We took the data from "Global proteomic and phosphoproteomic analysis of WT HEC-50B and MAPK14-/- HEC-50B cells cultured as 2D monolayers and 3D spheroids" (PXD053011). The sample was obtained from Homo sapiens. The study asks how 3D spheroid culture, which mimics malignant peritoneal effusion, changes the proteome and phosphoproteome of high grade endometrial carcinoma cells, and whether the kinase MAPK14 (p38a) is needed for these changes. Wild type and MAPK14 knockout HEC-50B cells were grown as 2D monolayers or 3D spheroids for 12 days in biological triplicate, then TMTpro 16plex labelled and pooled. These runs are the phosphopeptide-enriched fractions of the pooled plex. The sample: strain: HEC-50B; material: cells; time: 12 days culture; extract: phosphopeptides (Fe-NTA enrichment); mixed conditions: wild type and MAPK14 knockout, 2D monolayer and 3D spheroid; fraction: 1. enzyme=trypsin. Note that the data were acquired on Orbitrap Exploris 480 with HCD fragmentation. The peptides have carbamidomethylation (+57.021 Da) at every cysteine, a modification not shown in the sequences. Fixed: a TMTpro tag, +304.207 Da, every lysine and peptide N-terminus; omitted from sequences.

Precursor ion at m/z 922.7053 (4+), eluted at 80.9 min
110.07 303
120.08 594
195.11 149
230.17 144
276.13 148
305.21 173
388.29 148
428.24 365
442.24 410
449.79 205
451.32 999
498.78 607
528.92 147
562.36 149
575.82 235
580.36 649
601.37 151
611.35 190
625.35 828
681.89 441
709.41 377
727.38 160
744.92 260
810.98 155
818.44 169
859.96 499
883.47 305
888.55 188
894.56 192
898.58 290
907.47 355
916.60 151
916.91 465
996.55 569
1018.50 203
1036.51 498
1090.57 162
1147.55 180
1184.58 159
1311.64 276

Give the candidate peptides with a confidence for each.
{"RAS[Phospho]AILPGVLGSETLSNEVFQES[Phospho]EEEK": "99%"}

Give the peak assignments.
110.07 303 ?
120.08 594 Imm-F
195.11 149 ?
230.17 144 ?
276.13 148 int(FQ)
305.21 173 tag ion
388.29 148 ?
428.24 365 ?
442.24 410 b5++
449.79 205 b6-H3PO4++
451.32 999 y1
498.78 607 b6++
528.92 147 ?
562.36 149 ?
575.82 235 b8++
580.36 649 y2
601.37 151 b3-H3PO4
611.35 190 ?
625.35 828 b9++
681.89 441 b10++
709.41 377 y3
727.38 160 ?
744.92 260 b12-H2O++
810.98 155 ?
818.44 169 b13++
859.96 499 b14-H2O++
883.47 305 b5
888.55 188 ?
894.56 192 ?
898.58 290 b6-H3PO4
907.47 355 y5-H3PO4
916.60 151 ?
916.91 465 ?
996.55 569 b6
1018.50 203 ?
1036.51 498 y6-H3PO4
1090.57 162 b18++
1147.55 180 ?
1184.58 159 ?
1311.64 276 y8-H3PO4

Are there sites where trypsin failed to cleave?
Missed sites: 1, after R1.

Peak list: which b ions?
b5, b6, b8, b9, b10, b13 and b18.

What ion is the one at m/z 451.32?
The ion y1 gives the peak at m/z 451.32; it corresponds to the last residue (K), charge 1+.

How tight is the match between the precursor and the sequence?
The computed m/z is 922.7067; the error is therefore -1.6 ppm.